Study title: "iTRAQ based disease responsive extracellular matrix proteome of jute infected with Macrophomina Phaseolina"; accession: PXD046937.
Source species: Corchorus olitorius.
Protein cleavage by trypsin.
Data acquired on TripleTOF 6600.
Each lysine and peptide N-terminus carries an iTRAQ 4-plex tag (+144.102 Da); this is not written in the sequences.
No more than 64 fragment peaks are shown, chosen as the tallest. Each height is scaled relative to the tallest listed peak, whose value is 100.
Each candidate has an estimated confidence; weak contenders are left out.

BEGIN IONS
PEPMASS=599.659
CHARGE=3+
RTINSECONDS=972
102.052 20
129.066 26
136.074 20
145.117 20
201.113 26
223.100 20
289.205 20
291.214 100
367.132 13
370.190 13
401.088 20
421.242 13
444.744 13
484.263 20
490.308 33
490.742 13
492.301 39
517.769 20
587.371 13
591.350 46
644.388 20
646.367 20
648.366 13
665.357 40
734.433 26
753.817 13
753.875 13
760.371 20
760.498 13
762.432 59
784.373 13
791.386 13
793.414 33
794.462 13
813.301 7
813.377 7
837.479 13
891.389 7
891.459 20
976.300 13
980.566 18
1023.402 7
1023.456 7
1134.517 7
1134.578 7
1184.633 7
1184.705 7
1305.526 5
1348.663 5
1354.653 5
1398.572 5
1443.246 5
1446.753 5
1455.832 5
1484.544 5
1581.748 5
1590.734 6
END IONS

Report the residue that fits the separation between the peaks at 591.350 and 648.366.
They sit 57.016 apart, and that matches glycine (G) (residue mass 57.021).

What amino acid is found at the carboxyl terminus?
Lysine (K).

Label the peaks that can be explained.
- 291.214: y(1) +K
- 665.357: y(5)
- 793.414: y(6) +Q
- 421.242: b(2) +YI
- 492.301: b(3) +A
- 591.350: b(4) +V
- 648.366: b(5) +G
- 762.432: b(6) +N
- 891.459: b(7) +E
- 444.744: y(7)-H2O^2
- 734.433: a(6)
- 102.052: imm(E)
- 136.074: imm(Y)

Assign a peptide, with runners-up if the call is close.
YIAVGNEIQATSDK (confidence 99%)

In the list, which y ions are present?
y1, y5 and y6.

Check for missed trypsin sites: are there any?
It has none.